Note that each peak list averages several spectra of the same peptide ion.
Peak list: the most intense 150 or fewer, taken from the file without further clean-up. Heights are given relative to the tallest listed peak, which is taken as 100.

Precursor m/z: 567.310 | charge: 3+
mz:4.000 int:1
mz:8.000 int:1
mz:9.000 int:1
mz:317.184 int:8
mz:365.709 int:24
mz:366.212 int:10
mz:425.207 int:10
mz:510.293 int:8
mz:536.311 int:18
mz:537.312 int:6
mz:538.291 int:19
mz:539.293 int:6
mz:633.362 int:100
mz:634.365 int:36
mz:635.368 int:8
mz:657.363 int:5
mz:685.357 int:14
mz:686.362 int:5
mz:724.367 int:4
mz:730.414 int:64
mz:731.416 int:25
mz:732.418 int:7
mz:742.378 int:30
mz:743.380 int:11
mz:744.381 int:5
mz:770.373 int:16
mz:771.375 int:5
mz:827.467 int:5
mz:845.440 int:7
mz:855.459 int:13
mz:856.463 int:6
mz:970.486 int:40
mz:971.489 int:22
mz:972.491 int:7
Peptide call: SLSHLFGLDPPLFTR
Match probability: 99%
Modifications: none
Monoisotopic mass: 1698.9093 Da
Bond coverage: 8 of 14
Stretches of unproven order: S1-H4, L12-R15
Assigned peaks: 317.18: y5++, 365.71: y6++, 366.21: y6++ M+1, 425.21: b4, 510.29: a5, 536.31: y4, 537.31: y4 M+1, 538.29: b5, 539.29: b5 M+1, 633.36: y5, 634.37: y5 M+1, 635.37: y5 M+2, 657.36: a6, 685.36: b6, 686.36: b6 M+1, 724.37: b7-H2O, 730.41: y6, 731.42: y6 M+1, 732.42: y6 M+2, 742.38: b7, 743.38: b7 M+1, 744.38: b7 M+2, 827.47: a8, 845.44: y7, 855.46: b8, 856.46: b8 M+1, 970.49: b9, 971.49: b9 M+1, 972.49: b9 M+2

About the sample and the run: Material from Zea mays was analysed. Precursors were fragmented using CID.